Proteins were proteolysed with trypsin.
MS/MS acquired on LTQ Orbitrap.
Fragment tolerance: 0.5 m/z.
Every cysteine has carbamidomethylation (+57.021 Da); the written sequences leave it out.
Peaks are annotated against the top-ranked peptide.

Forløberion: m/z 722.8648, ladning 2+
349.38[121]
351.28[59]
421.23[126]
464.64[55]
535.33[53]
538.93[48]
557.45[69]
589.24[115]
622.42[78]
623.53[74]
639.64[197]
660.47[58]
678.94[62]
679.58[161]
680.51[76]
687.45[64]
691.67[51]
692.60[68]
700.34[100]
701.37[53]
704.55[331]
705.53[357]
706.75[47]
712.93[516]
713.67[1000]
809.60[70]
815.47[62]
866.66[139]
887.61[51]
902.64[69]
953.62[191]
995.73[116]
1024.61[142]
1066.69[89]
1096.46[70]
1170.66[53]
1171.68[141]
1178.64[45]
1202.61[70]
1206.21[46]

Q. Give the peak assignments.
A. y3 +PVK(+6) 349.38, y7 809.60, y8 +G 866.66, y9 +S 953.62, y10 +A 1024.61, y11 +F 1171.68, b3 +CLF 421.23, b10 1096.46, y6-NH3 or b7-H2O 705.53, precursor-H2O^2 713.67

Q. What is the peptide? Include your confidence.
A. CLFASGSPFEPVK(+6) (prob. 0.99)

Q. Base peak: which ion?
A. At m/z 713.67: precursor-H2O^2, corresponding to the whole peptide after loss of water.

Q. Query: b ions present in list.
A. b3 and b10.

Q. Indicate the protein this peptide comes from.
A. NAD-dependent malic enzyme, mitochondrial (Me2, Q99KE1), residues 441 to 453.

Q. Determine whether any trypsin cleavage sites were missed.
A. No, none.